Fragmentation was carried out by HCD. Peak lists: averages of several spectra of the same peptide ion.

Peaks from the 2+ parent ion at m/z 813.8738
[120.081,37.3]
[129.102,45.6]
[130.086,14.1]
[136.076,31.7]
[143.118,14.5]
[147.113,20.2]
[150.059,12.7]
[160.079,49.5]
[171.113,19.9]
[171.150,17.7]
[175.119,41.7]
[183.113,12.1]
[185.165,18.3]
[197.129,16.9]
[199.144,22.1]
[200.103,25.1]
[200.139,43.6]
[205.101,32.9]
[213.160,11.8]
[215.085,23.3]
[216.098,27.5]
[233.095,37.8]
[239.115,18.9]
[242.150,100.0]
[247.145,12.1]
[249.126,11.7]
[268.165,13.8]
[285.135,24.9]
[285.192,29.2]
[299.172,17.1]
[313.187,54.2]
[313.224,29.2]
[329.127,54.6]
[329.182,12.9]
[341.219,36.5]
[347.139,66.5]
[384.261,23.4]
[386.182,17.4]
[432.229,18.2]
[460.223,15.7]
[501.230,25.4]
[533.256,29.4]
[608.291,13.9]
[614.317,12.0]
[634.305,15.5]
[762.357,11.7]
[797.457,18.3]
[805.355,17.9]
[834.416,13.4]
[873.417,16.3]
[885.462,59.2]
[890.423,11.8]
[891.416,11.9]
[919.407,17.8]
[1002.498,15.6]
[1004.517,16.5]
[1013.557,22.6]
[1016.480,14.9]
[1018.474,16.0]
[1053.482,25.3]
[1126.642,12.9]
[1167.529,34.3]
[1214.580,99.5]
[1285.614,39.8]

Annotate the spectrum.
immonium F at 120.081 | immonium Y at 136.076 | y1 at 150.059 | a2 at 205.101 | b2-H2O at 215.085 | b2 at 233.095 | y2 at 249.126 | b3-H2O at 329.127 | int(TNL) at 329.182 | b3 at 347.139 | int(THF) at 386.182 | a4 at 432.229 | b4 at 460.223 | y4 at 533.256 | y5 at 634.305 | y6 at 762.357 | parent-NH3^2 at 805.355 | y7 at 890.423 | y7 iso1 at 891.416 | y8 at 1053.482 | y9 at 1167.529

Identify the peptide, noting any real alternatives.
{"MTNLNYQQTHFVM": 0.99}

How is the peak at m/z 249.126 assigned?
The signal at m/z 249.126 is annotated y2: the last 2 residues (VM), charge 1+.

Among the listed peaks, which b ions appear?
b2, b3 and b4.